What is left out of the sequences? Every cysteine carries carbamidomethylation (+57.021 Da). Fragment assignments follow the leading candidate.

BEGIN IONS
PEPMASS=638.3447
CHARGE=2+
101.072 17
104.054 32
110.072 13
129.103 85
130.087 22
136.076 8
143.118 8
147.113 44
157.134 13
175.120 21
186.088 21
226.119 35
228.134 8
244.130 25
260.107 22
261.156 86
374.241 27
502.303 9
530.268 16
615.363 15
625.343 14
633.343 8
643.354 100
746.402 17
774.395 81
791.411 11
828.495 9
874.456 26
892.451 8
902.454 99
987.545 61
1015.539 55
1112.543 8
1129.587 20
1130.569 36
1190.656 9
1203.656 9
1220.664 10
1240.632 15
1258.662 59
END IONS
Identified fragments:
- y1+, 147.113
- y2+, 261.156
- y3+, 374.241
- y4+, 502.303
- y5+, 633.343
- b5+, 530.268
- b6+, 643.354
- b7+, 774.395
- b8+, 902.454
- b9+, 1015.539
- b10+, 1129.587
- y1-H2O+, 129.103
- y1-NH3+, 130.087
- y2-NH3+, 244.130
- b6-H2O+, 625.343
- a6+, 615.363
- a7+, 746.402
- a8+, 874.456
- a9+, 987.545
- int AN, 186.088
- int LN, 228.134
- int MQ, 260.107
- imm(Q), 101.072
- imm(M), 104.054
Peptide: RANSTIMQLNK
Certainty: 0.99
Modifications: none
Share of listed intensity explained: 77%
From protein: Pyruvate carboxylase (SMACR_05967, A0A8S8ZUM7)
Position in protein: 30-40
Observed mass: 1274.675 Da
Cleavage: one end was not made by the enzyme
Order not shown by the fragments: R1-T5

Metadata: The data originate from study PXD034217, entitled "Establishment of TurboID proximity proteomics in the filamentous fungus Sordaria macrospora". Derived from Sordaria macrospora. Sample conditions: material: mycelium; medium: Sordaria Westergaard's medium with 50 nM biotin and 40 mg/L arginine; time: 4 days growth; treatment: biotin boost 10 µM, 30 min; extract: biotin affinity purification (Strep-Tactin). Protease used: trypsin. Instrument for these spectra: Q Exactive HF. Fragment peaks have been charge-reduced to 1+ wherever their charge could be determined.